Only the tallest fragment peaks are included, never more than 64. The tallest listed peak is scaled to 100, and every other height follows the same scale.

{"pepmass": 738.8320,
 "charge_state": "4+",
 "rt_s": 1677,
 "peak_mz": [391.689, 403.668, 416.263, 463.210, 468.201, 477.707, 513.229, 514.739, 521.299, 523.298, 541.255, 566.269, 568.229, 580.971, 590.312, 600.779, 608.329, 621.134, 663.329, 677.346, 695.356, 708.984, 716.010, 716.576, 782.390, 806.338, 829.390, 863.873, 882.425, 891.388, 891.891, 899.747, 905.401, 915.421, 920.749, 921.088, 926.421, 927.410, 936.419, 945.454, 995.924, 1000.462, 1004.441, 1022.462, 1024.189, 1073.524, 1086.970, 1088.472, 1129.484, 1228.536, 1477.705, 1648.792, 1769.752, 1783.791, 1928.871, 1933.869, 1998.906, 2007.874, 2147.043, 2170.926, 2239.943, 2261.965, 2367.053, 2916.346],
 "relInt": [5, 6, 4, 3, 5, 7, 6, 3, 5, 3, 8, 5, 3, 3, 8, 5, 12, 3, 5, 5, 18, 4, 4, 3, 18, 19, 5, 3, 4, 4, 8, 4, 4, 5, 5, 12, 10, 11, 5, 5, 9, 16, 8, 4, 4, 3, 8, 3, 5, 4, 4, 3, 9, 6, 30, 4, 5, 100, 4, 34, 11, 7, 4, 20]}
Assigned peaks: y5 (521.299); y6 (608.329); y7 (695.356); y8 (782.390); y9 (945.454); y17++ (936.419); y18 (1928.871); y19++ (1000.462); y21 (2261.965); y27+++ (905.401); b9 (806.338); b9++ (403.668); b13 (1228.536); b18++ (891.388); b20 (2007.874); b20++ (1004.441); b21 (2170.926); b22++ (1129.484); b27+++ (920.749); y6-H2O (590.312); y7-H2O (677.346); y17-H2O++ (927.410); b10-H2O++ (468.201); b22-H2O (2239.943); b18++ 13C (891.891); b27+++ 13C (921.088)
Plausible peptides:
* THPGGPGSDFAGFFHPDGPEYSSSSKISS - near certain, 99%
Formula: C131H182N34O45
Theoretical neutral mass: 2951.2998 Da
Precursor error: -0.3 ppm
Share of listed intensity explained: 65%
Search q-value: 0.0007
Neutral mass: 2951.299 Da
Termini: one end was not made by the enzyme
Residues whose order the peaks leave open: T1-H2, P3-S8, F14-G18, P19-E20, S25-I27

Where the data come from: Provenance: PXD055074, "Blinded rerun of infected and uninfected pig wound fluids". The sample material stems from Sus scrofa domesticus. Sample conditions: material: wound fluid from dressing; time: 24 hours post infection (day 1); extract: endogenous peptides (30 kDa filtrate). Protease: trypsin. Spectra were acquired on timsTOF HT.